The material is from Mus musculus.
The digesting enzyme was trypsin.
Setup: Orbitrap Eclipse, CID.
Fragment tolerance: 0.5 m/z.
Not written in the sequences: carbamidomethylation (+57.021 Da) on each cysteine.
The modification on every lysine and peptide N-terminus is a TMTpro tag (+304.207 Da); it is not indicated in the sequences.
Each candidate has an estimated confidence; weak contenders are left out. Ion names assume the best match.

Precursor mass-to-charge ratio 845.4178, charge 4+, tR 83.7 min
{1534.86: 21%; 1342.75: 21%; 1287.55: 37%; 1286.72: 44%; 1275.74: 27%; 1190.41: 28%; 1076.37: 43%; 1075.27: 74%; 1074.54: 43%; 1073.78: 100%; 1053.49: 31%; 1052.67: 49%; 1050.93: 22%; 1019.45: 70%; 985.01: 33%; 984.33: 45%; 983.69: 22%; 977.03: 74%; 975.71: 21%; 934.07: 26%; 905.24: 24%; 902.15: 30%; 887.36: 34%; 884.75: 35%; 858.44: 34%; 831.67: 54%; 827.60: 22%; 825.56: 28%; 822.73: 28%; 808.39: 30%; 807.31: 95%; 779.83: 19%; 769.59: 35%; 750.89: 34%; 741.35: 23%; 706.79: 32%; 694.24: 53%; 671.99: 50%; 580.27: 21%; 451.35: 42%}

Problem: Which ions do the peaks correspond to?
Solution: y1 451.35, y2 580.27, y9++ 671.99, b4 694.24, b12++ 706.79, b13-H2O++ 741.35, b13++ 750.89, b21+++ 769.59, b5 807.31, b5 13C 808.39, b23+++ 831.67, b24+++ 884.75, y4 887.36, b16++ 902.15, y13++ 905.24, b25+++ 934.07, y15++ 984.33, b18++ 1019.45, y16++ 1052.67, b9 1075.27, b9 13C 1076.37, b11 1275.74, y22++ 1286.72, y9 or y23++ 1342.75

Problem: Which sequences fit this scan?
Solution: QGGFLPGGGSLHSAMTPHGPDADCFEK [very high]

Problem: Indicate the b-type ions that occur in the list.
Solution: b4, b5, b9, b11, b12, b13, b16, b18, b21, b23, b24 and b25.

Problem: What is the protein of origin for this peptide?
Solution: Homogentisate 1,2-dioxygenase (Hgd, O09173), residues 354 to 380.

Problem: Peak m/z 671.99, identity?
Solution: The m/z 671.99 peak is y9++, meaning the last 9 residues (GPDADCFEK), charge 2+.

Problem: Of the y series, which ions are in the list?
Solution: y1, y2, y4, y9, y13, y15, y16 and y22.